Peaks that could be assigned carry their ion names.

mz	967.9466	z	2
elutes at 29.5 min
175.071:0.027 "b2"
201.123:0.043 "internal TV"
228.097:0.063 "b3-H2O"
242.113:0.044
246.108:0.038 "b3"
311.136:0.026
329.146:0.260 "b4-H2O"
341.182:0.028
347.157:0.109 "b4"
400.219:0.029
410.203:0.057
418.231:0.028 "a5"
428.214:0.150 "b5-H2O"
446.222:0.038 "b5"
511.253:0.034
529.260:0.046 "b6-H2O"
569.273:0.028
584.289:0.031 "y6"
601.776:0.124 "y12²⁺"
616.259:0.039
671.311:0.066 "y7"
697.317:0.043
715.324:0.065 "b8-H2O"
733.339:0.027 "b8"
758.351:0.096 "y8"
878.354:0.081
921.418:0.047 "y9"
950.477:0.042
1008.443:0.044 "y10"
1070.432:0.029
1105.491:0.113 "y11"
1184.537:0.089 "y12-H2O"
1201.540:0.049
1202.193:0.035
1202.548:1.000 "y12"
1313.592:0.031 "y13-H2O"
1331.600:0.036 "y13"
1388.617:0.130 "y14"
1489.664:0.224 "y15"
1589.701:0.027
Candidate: SSATVTGEPPSYSSGSDSSK(+4), 0.99
Modifications: a SILAC label on K20 | Molecular formula: C78H119[2H]4N21O36 | Calculated mass: 1933.8691 Da | Precursor error: +4.9 ppm | Intensity explained: 83% | Bond coverage: 13 of 19 | Species: Homo sapiens | Precursor neutral mass: 1933.879 Da | Stretches of unproven order: G15-K20

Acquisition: Sample origin: Homo sapiens. Conditions of this sample: strain: HAP1; material: cells; dose: 5 µM; time: 4 hours; extract: diGly (ubiquitin remnant) peptide enrichment. The sample was digested using trypsin. The fragmentation method was HCD, and the measurements were made on Q Exactive Plus.